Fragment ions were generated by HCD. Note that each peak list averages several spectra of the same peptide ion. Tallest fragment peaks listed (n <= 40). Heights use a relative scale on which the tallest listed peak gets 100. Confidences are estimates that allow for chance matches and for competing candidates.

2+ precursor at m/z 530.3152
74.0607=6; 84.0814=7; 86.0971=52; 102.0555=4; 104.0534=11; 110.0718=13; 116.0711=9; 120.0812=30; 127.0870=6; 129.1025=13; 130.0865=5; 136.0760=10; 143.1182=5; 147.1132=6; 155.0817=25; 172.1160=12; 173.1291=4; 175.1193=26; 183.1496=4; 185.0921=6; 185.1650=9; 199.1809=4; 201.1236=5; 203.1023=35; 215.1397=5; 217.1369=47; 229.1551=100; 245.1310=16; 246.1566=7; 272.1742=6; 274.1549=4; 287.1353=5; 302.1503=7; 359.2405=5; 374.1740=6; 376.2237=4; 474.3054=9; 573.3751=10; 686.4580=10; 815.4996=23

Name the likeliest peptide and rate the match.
{"MIELVIVSR": "99%"}

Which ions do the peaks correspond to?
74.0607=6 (?); 84.0814=7 (?); 86.0971=52 (immonium L/I); 102.0555=4 (immonium E); 104.0534=11 (immonium M); 110.0718=13 (?); 116.0711=9 (?); 120.0812=30 (?); 127.0870=6 (?); 129.1025=13 (?); 130.0865=5 (?); 136.0760=10 (?); 143.1182=5 (?); 147.1132=6 (?); 155.0817=25 (?); 172.1160=12 (?); 173.1291=4 (?); 175.1193=26 (y1); 183.1496=4 (?); 185.0921=6 (?); 185.1650=9 (?); 199.1809=4 (?); 201.1236=5 (?); 203.1023=35 (?); 215.1397=5 (?); 217.1369=47 (a2); 229.1551=100 (?); 245.1310=16 (b2); 246.1566=7 (?); 272.1742=6 (?); 274.1549=4 (?); 287.1353=5 (?); 302.1503=7 (?); 359.2405=5 (?); 374.1740=6 (b3); 376.2237=4 (?); 474.3054=9 (y4); 573.3751=10 (y5); 686.4580=10 (y6); 815.4996=23 (y7)

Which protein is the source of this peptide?
Nitrate reductase molybdenum cofactor assembly chaperone NarJ (narJ, P0AF26), residues 1 to 9.